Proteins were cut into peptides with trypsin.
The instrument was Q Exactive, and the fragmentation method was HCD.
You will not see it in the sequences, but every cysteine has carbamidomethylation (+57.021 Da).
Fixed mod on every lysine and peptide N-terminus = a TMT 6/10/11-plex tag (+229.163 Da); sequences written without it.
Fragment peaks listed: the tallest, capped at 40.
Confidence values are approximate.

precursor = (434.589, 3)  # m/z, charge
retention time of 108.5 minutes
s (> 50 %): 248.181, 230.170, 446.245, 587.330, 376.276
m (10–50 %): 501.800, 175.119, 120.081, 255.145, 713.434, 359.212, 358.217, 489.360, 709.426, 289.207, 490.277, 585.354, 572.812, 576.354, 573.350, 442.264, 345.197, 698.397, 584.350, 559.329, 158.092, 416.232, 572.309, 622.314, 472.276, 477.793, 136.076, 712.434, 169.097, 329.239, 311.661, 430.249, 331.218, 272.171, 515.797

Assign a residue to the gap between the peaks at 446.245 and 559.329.
For a gap of 113.084, the match is leucine or isoleucine (L/I), with residue mass 113.084.

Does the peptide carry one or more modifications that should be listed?
No, nothing to report.

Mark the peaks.
175.119 y1 | 272.171 y2 | 490.277 y4 | 587.330 y5 | 472.276 y8 2+ | 359.212 b1 | 446.245 b2 | 559.329 b3 | 358.217 b4 2+ | 442.264 b6 2+ | 515.797 b7 2+ | 158.092 y1-NH3 | 255.145 y2-NH3 | 698.397 b4-NH3 | 331.218 a1 | 169.097 PA internal | 120.081 imm F | 230.170 intact tag

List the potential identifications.
1. ESLRPAFPR [99%]

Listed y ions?
y1, y2, y4, y5 and y8.